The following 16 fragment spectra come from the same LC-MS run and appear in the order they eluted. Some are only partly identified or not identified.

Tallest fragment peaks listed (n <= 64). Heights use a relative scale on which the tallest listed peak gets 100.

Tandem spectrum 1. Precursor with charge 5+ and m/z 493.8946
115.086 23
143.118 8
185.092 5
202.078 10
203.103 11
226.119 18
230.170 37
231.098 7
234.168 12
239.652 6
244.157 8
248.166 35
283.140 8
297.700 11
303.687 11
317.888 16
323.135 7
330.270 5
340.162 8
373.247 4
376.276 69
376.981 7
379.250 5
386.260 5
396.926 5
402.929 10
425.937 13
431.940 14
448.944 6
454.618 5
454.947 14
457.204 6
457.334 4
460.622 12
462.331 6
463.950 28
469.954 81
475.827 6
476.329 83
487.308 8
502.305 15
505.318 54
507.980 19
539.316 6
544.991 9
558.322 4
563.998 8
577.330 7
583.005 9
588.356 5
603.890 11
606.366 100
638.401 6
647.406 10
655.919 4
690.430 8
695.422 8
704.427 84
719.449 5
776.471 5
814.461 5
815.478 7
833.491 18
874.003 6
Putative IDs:
* (tmt)-KHVK(tmt)PSASNPQGGITEK(tmt) (strong)
* K(tmt)HVK(tmt)PSASNPQGGITEK(tmt) (very weak)
The peaks do not settle the modification site.
Modified residues: a TMT 6/10/11-plex tag on the N-terminus, a TMT 6/10/11-plex tag on K4 and a TMT 6/10/11-plex tag on K17 | Mass error: -0.2 ppm | Bond coverage: 14 of 16
Ion assignments for the first candidate: 376.276 y1, 505.318 y2, 606.366 y3, 303.687 y3^2+, 719.449 y4, 776.471 y5, 833.491 y6, 248.166 b2^2+, 297.700 b3^2+, 476.329 b4^2+, 317.888 b4^3+, 379.250 b6^3+, 603.890 b7^2+, 402.929 b7^3+, 647.406 b8^2+, 431.940 b8^3+, 704.427 b9^2+, 469.954 b9^3+, 502.305 b10^3+, 544.991 b11^3+, 563.998 b12^3+, 874.003 b13^2+, 583.005 b13^3+, 487.308 y2-18, 244.157 y2-18^2+, 588.356 y3-18, 815.478 y6-18, 239.652 b2-17^2+, 638.401 b8-18^2+, 695.422 b9-18^2+, 330.270 a1, 185.092 int PS, 203.103 int TE-28, 226.119 int PQ, 231.098 int TE, 283.140 int PQG, 340.162 int NPQ, 457.204 int PSASN, 457.334 int VK(tmt), 230.170 intact tag

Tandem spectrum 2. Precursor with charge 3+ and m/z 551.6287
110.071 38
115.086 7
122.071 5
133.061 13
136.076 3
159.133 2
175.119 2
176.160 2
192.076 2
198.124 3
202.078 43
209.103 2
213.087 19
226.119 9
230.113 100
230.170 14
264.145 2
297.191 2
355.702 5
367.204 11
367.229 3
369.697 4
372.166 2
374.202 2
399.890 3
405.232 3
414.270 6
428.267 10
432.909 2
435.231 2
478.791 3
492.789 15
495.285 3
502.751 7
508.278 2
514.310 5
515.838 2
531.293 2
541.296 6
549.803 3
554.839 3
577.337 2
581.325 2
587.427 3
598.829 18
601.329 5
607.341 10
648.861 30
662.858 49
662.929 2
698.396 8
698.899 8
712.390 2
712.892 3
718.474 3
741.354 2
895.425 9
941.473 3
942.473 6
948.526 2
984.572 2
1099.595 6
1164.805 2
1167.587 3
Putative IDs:
* (tmt)-K(tmt)MHEDPQVPN (strong)
Modified residues: a TMT 6/10/11-plex tag on the N-terminus and a TMT 6/10/11-plex tag on K1 | Mass error: -6.9 ppm | Bond coverage: 9 of 9
Ion assignments: 133.061 y1, 230.113 y2, 587.427 b1, 718.474 b2, 428.267 b3^2+, 984.572 b4, 492.789 b4^2+, 1099.595 b5, 598.829 b6^2+, 662.858 b7^2+, 712.390 b8^2+, 213.087 y2-17, 541.296 b5-18^2+, 198.124 int PQ-28, 226.119 int PQ, 110.071 imm H, 230.170 intact tag, 712.892 b8^2+ isotope

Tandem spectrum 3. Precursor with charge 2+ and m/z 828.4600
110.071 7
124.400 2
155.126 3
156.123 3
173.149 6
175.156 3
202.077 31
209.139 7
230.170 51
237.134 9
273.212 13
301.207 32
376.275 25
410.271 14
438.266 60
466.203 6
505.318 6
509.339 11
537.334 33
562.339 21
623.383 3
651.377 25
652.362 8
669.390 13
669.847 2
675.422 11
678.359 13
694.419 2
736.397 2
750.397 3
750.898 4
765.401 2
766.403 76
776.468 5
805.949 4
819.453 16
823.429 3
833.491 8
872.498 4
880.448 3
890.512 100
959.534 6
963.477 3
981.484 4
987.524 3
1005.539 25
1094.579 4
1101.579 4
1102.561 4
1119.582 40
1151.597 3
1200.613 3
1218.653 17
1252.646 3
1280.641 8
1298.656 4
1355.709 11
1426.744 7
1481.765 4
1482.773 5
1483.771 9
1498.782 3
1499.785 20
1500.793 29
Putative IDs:
* (tmt)-AHVNN(deam)GGTLGEK(tmt) (very strong)
Modified residues: a TMT 6/10/11-plex tag on the N-terminus, deamidation on N5 and a TMT 6/10/11-plex tag on K12 | Mass error: +0.6 ppm | Bond coverage: 11 of 11
Ion assignments: 376.275 y1, 505.318 y2, 562.339 y3, 675.422 y4, 776.468 y5, 833.491 y6, 890.512 y7, 1005.539 y8, 1119.582 y9, 1218.653 y10, 1355.709 y11, 678.359 y11^2+, 301.207 b1, 438.266 b2, 537.334 b3, 651.377 b4, 766.403 b5, 823.429 b6, 880.448 b7, 1094.579 b9, 1151.597 b10, 1280.641 b11, 872.498 y7-18, 987.524 y8-18, 1101.579 y9-18, 1102.561 y9-17, 669.847 y11-17^2+, 963.477 b8-18, 273.212 a1, 410.271 a2, 509.339 a3, 623.383 a4, 1252.646 a11, 819.453 parent-18^2+, 209.139 int HV-28, 237.134 int HV, 466.203 int HVNN(deam), 110.071 imm H, 230.170 intact tag

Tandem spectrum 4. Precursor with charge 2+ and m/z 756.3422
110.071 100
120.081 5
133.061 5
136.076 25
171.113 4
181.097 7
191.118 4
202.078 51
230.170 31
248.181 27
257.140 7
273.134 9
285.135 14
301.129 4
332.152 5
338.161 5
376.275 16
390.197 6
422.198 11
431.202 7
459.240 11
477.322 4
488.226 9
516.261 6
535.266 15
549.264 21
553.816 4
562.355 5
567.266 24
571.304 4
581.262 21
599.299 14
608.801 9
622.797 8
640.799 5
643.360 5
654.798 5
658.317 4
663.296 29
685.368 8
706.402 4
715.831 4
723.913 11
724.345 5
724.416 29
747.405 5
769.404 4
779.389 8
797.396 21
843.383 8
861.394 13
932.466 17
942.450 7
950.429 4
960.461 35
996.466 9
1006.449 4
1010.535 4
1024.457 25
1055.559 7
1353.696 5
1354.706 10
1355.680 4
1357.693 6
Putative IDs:
* (tmt)-NDGM(ox)PTYHFAN (very strong)
Modified residues: a TMT 6/10/11-plex tag on the N-terminus and oxidation on M4 | Mass error: -1.0 ppm | Bond coverage: 8 of 10
Ion assignments: 133.061 y1, 488.226 y4, 459.240 b2, 516.261 b3, 663.296 b4, 861.394 b6, 1024.457 b7, 581.262 b8^2+, 654.798 b9^2+, 599.299 b4-64, 797.396 b6-64, 843.383 b6-18, 960.461 b7-64, 1006.449 b7-18, 996.466 a7, 724.345 parent-64^2+, 110.071 imm H, 120.081 imm F, 136.076 imm Y, 230.170 intact tag

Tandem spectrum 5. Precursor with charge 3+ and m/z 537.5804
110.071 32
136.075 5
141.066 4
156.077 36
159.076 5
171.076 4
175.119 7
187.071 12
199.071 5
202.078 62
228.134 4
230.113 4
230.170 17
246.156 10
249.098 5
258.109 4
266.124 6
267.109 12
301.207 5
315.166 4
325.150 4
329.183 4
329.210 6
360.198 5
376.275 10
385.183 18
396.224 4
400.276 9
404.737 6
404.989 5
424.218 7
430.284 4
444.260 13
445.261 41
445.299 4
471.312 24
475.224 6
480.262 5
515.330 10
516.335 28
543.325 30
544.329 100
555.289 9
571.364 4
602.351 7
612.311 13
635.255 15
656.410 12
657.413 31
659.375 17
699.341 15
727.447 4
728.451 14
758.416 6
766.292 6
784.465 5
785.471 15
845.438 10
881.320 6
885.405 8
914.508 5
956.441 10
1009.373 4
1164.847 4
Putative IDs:
* (tmt)-AVAMGADMC(cam)N(deam)NAR (strong)
Modified residues: a TMT 6/10/11-plex tag on the N-terminus, carbamidomethylation on C9 and deamidation on N10 | Mass error: -1.2 ppm | Bond coverage: 12 of 12
Ion assignments: 175.119 y1, 246.156 y2, 360.198 y3, 475.224 y4, 635.255 y5, 766.292 y6, 881.320 y7, 1009.373 y9, 301.207 b1, 400.276 b2, 471.312 b3, 602.351 b4, 659.375 b5, 845.438 b7, 230.170 intact tag

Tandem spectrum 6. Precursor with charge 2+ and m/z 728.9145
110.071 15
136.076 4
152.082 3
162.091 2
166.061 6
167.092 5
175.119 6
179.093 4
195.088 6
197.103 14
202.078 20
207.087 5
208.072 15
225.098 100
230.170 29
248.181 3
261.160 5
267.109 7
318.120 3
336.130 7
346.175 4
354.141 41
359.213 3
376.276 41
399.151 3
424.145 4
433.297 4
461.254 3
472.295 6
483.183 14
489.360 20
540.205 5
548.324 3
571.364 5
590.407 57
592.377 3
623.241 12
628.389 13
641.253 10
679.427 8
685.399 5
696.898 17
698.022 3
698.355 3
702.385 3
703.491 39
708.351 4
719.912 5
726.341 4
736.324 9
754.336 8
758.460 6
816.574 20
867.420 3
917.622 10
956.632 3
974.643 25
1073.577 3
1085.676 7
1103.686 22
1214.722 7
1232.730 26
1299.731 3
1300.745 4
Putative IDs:
* SHEEGTLITLK(tmt) (very strong)
Modified residues: a TMT 6/10/11-plex tag on K11 | Mass error: +0.6 ppm | Bond coverage: 10 of 10
Ion assignments: 376.276 y1, 489.360 y2, 590.407 y3, 703.491 y4, 816.574 y5, 917.622 y6, 974.643 y7, 1103.686 y8, 1232.730 y9, 685.399 y10^2+, 225.098 b2, 354.141 b3, 483.183 b4, 540.205 b5, 641.253 b6, 754.336 b7, 867.420 b8, 956.632 y7-18, 1085.676 y8-18, 1214.722 y9-18, 207.087 b2-18, 336.130 b3-18, 623.241 b6-18, 736.324 b7-18, 197.103 a2, 726.341 a7, 719.912 parent-18^2+, 267.109 int HE, 110.071 imm H, 230.170 intact tag

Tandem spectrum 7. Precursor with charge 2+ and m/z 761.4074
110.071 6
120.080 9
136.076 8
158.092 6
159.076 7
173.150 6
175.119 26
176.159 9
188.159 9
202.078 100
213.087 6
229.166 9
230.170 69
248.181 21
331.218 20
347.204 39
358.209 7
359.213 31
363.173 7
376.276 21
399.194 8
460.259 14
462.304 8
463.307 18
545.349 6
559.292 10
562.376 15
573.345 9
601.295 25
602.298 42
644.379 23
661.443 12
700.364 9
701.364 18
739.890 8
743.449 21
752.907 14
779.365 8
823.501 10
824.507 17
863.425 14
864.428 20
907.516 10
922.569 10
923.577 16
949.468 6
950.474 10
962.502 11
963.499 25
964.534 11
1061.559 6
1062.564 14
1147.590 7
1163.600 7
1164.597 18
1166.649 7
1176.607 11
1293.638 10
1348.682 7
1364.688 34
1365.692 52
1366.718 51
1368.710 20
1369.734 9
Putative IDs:
* (tmt)-ETLAVYGPDATR (very strong)
Modified residues: a TMT 6/10/11-plex tag on the N-terminus | Mass error: -2.3 ppm | Bond coverage: 8 of 11
Ion assignments: 175.119 y1, 347.204 y3, 559.292 y5, 779.365 y7, 949.468 y9, 1062.564 y10, 1163.600 y11, 359.213 b1, 460.259 b2, 573.345 b3, 644.379 b4, 743.449 b5, 158.092 y1-17, 331.218 a1, 545.349 a3, 136.076 imm Y, 230.170 intact tag

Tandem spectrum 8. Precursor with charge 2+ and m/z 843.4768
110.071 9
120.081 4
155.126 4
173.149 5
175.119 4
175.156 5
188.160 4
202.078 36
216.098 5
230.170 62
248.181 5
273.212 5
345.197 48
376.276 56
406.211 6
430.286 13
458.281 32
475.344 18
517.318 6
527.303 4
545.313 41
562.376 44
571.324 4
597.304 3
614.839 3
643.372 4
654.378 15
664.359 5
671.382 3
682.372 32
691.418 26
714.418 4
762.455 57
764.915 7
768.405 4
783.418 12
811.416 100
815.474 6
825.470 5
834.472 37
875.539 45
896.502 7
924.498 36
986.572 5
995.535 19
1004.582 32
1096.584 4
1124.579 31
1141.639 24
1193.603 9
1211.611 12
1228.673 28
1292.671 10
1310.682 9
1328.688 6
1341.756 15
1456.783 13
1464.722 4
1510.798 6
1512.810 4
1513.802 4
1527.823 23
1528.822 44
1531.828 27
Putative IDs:
* (tmt)-DLSHEIAESVK(tmt) (very strong)
Modified residues: a TMT 6/10/11-plex tag on the N-terminus and a TMT 6/10/11-plex tag on K11 | Mass error: -0.7 ppm | Bond coverage: 10 of 10
Ion assignments: 376.276 y1, 475.344 y2, 562.376 y3, 691.418 y4, 762.455 y5, 875.539 y6, 1004.582 y7, 1141.639 y8, 571.324 y8^2+, 1228.673 y9, 614.839 y9^2+, 1341.756 y10, 671.382 y10^2+, 345.197 b1, 458.281 b2, 545.313 b3, 682.372 b4, 811.416 b5, 406.211 b5^2+, 924.498 b6, 995.535 b7, 1124.579 b8, 1211.611 b9, 1310.682 b10, 986.572 y7-18, 527.303 b3-18, 664.359 b4-18, 1193.603 b9-18, 597.304 b9-18^2+, 1292.671 b10-18, 430.286 a2, 517.318 a3, 654.378 a4, 783.418 a5, 896.502 a6, 1096.584 a8, 834.472 parent-18^2+, 110.071 imm H, 230.170 intact tag

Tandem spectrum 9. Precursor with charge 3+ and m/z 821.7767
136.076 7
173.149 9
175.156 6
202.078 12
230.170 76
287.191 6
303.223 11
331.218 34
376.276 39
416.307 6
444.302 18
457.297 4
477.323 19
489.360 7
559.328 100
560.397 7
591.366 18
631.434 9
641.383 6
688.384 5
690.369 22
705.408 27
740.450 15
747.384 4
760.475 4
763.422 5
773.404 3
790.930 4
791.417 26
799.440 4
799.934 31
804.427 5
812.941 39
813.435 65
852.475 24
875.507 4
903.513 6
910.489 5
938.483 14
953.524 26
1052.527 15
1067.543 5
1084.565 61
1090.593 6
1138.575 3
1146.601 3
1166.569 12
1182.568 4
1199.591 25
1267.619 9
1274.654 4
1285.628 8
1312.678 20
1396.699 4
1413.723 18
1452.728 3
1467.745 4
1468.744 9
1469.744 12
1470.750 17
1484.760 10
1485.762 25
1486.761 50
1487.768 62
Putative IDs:
* (tmt)-INPSVYNEQVNTN(deam)Q(deam)AALK(tmt) (strong)
Modified residues: a TMT 6/10/11-plex tag on the N-terminus, deamidation on N13, deamidation on Q14 and a TMT 6/10/11-plex tag on K18 | Mass error: +1.0 ppm | Bond coverage: 14 of 17
Ion assignments: 376.276 y1, 489.360 y2, 560.397 y3, 631.434 y4, 760.475 y5, 875.507 y6, 1090.593 y8, 457.297 b2, 641.383 b4, 740.450 b5, 903.513 b6, 1146.601 b8, 1274.654 b9, 1487.768 b11, 1052.527 y17-17^2+, 1470.750 b11-17, 136.076 imm Y, 230.170 intact tag

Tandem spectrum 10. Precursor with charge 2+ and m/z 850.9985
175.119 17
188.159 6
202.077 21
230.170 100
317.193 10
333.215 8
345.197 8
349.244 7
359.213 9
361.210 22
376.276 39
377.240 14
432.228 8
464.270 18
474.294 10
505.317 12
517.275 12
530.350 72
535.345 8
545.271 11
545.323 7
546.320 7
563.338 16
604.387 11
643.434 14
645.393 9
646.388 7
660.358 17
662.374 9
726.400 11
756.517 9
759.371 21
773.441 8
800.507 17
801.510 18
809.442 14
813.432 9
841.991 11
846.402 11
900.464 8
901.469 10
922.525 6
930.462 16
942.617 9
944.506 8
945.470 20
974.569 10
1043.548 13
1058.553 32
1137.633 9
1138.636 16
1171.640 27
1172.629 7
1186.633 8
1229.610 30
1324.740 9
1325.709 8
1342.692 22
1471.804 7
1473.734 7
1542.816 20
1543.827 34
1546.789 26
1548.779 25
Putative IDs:
* (tmt)-FSVYSSPVVEK(tmt) isolated at M+1 (strong)
Modified residues: a TMT 6/10/11-plex tag on the N-terminus and a TMT 6/10/11-plex tag on K11 | Bond coverage: 9 of 10
Ion assignments: 376.276 y1, 505.317 y2, 604.387 y3, 800.507 y5, 974.569 y7, 1137.633 y8, 662.374 y10^2+, 377.240 b1, 464.270 b2, 563.338 b3, 726.400 b4, 813.432 b5, 900.464 b6, 545.323 b3-18, 349.244 a1, 535.345 a3, 230.170 intact tag, 801.510 y5 isotope, 901.469 b6 isotope, 1138.636 y8 isotope

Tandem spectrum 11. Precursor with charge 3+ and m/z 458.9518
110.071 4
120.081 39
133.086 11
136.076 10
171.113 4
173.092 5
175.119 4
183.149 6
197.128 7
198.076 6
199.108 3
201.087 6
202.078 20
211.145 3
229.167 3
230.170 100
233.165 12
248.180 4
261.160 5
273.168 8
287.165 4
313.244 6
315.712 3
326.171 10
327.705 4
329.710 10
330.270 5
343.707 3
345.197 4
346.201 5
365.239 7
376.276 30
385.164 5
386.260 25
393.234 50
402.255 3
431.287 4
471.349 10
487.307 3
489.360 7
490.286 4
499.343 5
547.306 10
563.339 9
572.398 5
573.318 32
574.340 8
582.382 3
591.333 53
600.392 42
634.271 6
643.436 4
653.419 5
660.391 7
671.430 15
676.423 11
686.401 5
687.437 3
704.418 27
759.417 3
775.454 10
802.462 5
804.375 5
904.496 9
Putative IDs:
* (tmt)-YPTLAE(-h2o)LK(tmt) (moderate)
Ion assignments: 376.276 y1, 489.360 y2, 600.392 y3, 671.430 y4, 393.234 b1, 490.286 b2, 591.333 b3, 704.418 b4, 775.454 b5, 471.349 y2-18, 582.382 y3-18, 653.419 y4-18, 327.705 y4-17^2+, 573.318 b3-18, 686.401 b4-18, 365.239 a1, 563.339 a3, 676.423 a4, 171.113 int PT-28, 199.108 int PT, 136.076 imm Y, 230.170 intact tag

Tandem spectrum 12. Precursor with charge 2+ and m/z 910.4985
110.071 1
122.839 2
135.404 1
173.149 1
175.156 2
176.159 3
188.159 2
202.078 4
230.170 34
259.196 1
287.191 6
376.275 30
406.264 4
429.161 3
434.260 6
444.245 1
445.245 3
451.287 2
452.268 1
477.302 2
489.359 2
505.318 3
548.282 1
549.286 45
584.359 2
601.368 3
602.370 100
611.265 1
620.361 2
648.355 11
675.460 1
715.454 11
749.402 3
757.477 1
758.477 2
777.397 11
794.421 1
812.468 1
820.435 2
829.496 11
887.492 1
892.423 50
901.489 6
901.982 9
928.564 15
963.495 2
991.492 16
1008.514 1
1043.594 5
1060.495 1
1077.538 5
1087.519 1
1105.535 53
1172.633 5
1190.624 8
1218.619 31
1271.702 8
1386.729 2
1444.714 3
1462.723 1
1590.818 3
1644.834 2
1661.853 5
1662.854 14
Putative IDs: not identified

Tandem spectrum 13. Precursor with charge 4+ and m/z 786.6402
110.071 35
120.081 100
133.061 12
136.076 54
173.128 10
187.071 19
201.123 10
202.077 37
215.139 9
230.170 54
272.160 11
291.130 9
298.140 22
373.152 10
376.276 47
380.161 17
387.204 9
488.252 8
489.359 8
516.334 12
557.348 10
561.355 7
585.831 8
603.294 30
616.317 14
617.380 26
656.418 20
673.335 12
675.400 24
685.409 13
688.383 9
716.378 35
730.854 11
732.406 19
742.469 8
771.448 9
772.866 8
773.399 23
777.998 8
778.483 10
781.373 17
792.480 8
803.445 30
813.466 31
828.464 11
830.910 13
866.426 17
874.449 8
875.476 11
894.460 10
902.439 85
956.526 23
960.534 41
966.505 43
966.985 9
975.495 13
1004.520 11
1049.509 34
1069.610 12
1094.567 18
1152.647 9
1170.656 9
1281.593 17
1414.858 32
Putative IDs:
* (tmt)-GDNSIGEFYSIAVTN(-nh3)NHQYADTGTK(tmt) (very weak)
* (tmt)-GDNSIGEFYSIAVTNN(-nh3)HQYADTGTK(tmt) (very weak)
The peaks do not settle the modification site.
Ion assignments for the first candidate: 376.276 y1, 730.854 y11^2+, 781.373 y12^2+, 830.910 y13^2+, 866.426 y14^2+, 603.294 b4, 716.378 b5, 773.399 b6, 902.439 b7, 1049.509 b8, 516.334 y3-18, 617.380 y4-18, 732.406 y5-18, 803.445 y6-18, 1094.567 y8-18, 616.317 y9-18^2+, 673.335 y10-18^2+, 772.866 y12-17^2+, 1281.593 b10-18, 688.383 a5, 874.449 a7, 173.128 int SI-28, 187.071 int GE, 201.123 int SI, 272.160 int SIA, 298.140 int VTN(-nh3), 110.071 imm H, 120.081 imm F, 136.076 imm Y, 230.170 intact tag

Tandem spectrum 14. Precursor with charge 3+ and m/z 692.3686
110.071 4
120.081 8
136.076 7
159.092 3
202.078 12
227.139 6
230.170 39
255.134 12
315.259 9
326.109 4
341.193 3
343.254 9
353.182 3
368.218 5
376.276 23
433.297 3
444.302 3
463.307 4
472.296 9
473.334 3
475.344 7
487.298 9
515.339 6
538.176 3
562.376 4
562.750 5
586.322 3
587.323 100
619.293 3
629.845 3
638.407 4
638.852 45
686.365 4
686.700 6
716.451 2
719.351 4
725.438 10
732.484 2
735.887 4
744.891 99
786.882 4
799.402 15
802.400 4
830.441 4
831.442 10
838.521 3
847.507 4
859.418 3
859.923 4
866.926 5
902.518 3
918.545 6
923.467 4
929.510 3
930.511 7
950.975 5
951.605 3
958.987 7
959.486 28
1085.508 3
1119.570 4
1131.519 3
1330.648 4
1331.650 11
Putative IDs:
* (tmt)-IEDPDSSELISYVK(tmt) with a sodium ion in place of a proton (+21.982 Da) (unlocalised) (strong)
Ion assignments: 376.276 y1, 475.344 y2, 638.407 y3, 725.438 y4, 838.521 y5, 951.605 y6, 638.852 y9^2+, 744.891 y11^2+, 802.400 y12^2+, 866.926 y13^2+, 343.254 b1, 472.296 b2, 587.323 b3, 799.402 b5, 629.845 y9-18^2+, 735.887 y11-18^2+, 315.259 a1, 444.302 a2, 686.365 parent-18^3+, 538.176 int PDSSE(na), 136.076 imm Y, 230.170 intact tag, 686.700 parent-18^3+ isotope

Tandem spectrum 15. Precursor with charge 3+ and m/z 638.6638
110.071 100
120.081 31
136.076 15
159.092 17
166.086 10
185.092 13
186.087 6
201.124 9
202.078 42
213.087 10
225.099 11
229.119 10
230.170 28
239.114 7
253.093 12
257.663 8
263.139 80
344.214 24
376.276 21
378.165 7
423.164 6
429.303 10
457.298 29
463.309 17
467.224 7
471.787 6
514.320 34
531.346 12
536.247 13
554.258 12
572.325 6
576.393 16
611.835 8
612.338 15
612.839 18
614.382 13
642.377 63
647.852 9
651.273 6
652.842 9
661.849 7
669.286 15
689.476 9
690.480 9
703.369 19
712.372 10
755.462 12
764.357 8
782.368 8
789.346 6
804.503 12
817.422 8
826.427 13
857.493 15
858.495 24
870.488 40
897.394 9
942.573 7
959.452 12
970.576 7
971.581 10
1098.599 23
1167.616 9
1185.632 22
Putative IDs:
* (tmt)-NIGQIDIDSHTIDPF (very strong)
Modified residues: a TMT 6/10/11-plex tag on the N-terminus | Mass error: -2.0 ppm | Bond coverage: 13 of 14
Ion assignments: 166.086 y1, 263.139 y2, 378.165 y3, 344.214 b1, 457.298 b2, 514.320 b3, 642.377 b4, 755.462 b5, 870.488 b6, 1098.599 b8, 1185.632 b9, 661.849 b10^2+, 712.372 b11^2+, 826.427 b13^2+, 1167.616 b9-18, 652.842 b10-18^2+, 703.369 b11-18^2+, 817.422 b13-18^2+, 429.303 a2, 614.382 a4, 185.092 int DP-28, 186.087 int GQ, 201.124 int ID-28, 213.087 int DP, 225.099 int SH, 229.119 int ID, 239.114 int HT, 467.224 int HTID, 110.071 imm H, 120.081 imm F, 230.170 intact tag

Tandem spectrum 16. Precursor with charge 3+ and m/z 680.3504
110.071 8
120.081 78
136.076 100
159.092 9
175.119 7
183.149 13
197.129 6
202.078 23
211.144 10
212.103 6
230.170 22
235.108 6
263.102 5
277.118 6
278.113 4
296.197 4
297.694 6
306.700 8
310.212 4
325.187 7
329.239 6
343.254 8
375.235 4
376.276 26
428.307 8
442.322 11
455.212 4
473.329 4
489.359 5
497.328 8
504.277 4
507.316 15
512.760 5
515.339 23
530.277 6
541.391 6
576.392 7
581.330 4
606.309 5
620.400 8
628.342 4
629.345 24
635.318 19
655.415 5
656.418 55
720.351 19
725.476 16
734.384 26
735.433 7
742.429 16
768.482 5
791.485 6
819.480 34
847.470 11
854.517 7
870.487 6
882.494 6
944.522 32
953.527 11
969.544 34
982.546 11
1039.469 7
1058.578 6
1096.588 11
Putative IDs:
* (tmt)-DFNNYSSVFDLMK(tmt) isolated at M+1 (strong)
Modified residues: a TMT 6/10/11-plex tag on the N-terminus and a TMT 6/10/11-plex tag on K13 | Bond coverage: 7 of 12
Ion assignments: 376.276 y1, 507.316 y2, 620.400 y3, 735.433 y4, 882.494 y5, 606.309 b3, 720.351 b4, 1039.469 b7-18, 120.081 imm F, 136.076 imm Y, 230.170 intact tag

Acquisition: The sample derives from Chryseobacterium sp. P567. Conditions of this sample: strain: WX1; material: cells; time: 24 h; medium: doxycycline degradation medium. The peptides come from proteins digested with trypsin. Instrument: Orbitrap Exploris 480; fragmentation: HCD.